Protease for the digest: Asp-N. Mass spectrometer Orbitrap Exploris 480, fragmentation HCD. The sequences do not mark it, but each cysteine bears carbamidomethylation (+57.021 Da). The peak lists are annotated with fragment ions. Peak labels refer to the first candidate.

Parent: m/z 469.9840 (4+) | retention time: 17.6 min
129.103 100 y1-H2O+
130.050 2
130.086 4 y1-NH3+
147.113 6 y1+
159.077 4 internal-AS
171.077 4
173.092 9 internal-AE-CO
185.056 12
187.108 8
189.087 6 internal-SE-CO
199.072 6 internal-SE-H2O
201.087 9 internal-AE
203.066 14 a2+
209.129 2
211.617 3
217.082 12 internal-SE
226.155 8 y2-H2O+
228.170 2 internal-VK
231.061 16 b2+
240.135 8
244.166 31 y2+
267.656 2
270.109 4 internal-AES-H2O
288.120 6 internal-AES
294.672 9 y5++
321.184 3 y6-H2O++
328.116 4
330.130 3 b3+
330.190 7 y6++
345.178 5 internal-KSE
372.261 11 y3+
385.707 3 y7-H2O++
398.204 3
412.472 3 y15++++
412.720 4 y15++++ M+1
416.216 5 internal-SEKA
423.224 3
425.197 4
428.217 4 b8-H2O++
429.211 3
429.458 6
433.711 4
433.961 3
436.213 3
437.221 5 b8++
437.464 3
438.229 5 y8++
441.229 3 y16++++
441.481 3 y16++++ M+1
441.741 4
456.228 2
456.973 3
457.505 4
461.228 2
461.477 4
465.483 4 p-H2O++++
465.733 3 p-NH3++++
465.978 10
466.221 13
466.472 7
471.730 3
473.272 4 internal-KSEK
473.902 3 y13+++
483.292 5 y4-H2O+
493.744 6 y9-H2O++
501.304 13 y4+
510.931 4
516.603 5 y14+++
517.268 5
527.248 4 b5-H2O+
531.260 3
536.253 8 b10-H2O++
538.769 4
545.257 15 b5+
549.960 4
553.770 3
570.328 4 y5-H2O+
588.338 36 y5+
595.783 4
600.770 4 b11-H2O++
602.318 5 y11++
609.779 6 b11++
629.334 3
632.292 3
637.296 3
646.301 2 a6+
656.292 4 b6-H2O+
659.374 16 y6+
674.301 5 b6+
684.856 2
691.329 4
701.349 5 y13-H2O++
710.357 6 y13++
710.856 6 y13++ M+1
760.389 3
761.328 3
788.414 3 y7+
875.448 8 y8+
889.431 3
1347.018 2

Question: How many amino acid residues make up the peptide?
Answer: 17 residues long.

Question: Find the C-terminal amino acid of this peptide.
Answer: Lysine, symbol K.

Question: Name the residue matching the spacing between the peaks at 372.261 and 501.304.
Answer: The gap is 129.043, which matches glutamate (E), residue mass 129.043.

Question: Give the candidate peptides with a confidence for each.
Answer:
1. DDVKSEKAESEASEKPK 99%